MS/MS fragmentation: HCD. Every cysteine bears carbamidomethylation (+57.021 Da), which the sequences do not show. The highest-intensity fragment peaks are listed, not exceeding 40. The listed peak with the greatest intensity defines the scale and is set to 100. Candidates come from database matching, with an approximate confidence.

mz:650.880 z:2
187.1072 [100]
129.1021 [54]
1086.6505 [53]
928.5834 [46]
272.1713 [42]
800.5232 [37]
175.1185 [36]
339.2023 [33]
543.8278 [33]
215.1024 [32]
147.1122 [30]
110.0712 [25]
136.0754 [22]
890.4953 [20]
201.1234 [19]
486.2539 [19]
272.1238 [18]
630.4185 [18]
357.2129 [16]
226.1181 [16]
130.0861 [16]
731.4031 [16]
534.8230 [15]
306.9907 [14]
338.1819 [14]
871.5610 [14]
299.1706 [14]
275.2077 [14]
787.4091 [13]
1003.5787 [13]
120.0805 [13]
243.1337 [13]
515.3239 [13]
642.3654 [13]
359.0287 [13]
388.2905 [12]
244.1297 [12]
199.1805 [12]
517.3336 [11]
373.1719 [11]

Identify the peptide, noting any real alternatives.
DVGTGAGLLEIKK, 0.90

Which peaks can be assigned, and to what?
147.1122 y(1) +K, 275.2077 y(2) +K, 388.2905 y(3) +I, 517.3336 y(4) +E, 630.4185 y(5) +L, 800.5232 y(7) +GL, 871.5610 y(8) +A, 928.5834 y(9) +G, 1086.6505 y(11) +GT, 543.8278 y(11) 2+, 215.1024 b(2) +DV, 272.1238 b(3) +G, 373.1719 b(4) +T, 129.1021 y(1)-H2O, 130.0861 y(1)-NH3, 534.8230 y(11)-H2O 2+, 187.1072 a(2), 244.1297 a(3), 642.3654 p-NH3 2+, 243.1337 LE internal, 299.1706 GAGL internal

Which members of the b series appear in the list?
b2, b3 and b4.